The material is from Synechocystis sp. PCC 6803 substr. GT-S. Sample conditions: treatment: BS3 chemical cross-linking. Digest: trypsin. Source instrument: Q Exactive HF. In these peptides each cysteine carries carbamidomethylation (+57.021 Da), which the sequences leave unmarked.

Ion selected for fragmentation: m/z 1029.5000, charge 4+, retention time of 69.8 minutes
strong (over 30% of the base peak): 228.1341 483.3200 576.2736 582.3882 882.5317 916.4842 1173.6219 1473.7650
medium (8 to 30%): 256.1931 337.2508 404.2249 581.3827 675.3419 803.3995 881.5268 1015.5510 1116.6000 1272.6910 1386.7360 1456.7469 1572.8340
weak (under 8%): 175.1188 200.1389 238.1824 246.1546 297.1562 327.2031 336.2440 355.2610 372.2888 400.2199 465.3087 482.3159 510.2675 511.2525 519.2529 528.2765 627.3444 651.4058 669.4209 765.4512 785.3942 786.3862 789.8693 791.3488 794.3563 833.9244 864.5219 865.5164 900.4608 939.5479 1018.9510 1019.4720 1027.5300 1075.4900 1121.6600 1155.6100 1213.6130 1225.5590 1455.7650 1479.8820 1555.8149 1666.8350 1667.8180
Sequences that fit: {"(pyro)-QWLNHEPVHSNGPVLDDDILADPDIQEAINHQTTATK": "low"}
Measured neutral mass: 4113.971 Da
Fragment assignments: 785.3942 = y14++, 789.8693 = b14++, 791.3488 = b6, 833.9244 = y15++, 900.4608 = y8, 1018.9510 = b18++, 1075.4900 = b19++, 1213.6130 = y11, 1666.8350 = y15